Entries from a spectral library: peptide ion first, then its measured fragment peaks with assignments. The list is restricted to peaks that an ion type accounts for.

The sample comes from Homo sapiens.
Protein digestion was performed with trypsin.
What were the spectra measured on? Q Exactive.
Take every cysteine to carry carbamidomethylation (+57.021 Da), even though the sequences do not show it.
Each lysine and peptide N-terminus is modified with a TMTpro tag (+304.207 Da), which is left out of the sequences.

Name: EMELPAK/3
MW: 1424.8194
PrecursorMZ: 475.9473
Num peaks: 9
305.21 97 cleaved tag
434.26 133 b1
451.32 415 y1
522.36 424 y2
565.30 176 b2
619.41 332 y3
666.34 130 a3
694.34 999 b3
807.42 240 b4
Match probability: 99%

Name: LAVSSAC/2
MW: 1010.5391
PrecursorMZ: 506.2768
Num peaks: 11
250.09 558 y2
418.29 335 b1
489.33 999 b2
560.41 70 a3
588.40 566 b3
657.42 114 b4-H2O
675.44 249 b4
744.46 628 b5-H2O
762.47 563 b5
815.49 276 b6-H2O
833.50 462 b6
Match probability: 99%

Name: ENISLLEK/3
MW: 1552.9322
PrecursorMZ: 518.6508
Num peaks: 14
305.21 73 cleaved tag
434.26 80 b1
451.32 775 y1
548.30 582 b2
562.35 216 y2-H2O
580.36 999 y2
633.39 69 a3
661.38 235 b3
693.44 491 y3
730.40 945 b4-H2O
748.41 551 b4
806.53 63 y4
843.49 129 b5-H2O
861.50 634 b5
Match probability: 99%

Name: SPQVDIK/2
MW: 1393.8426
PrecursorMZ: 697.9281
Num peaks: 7
305.21 167 cleaved tag
392.25 642 b1
451.32 264 y1
564.40 129 y2
679.44 322 y3
831.45 374 b5
1003.61 999 y6
Match probability: 95%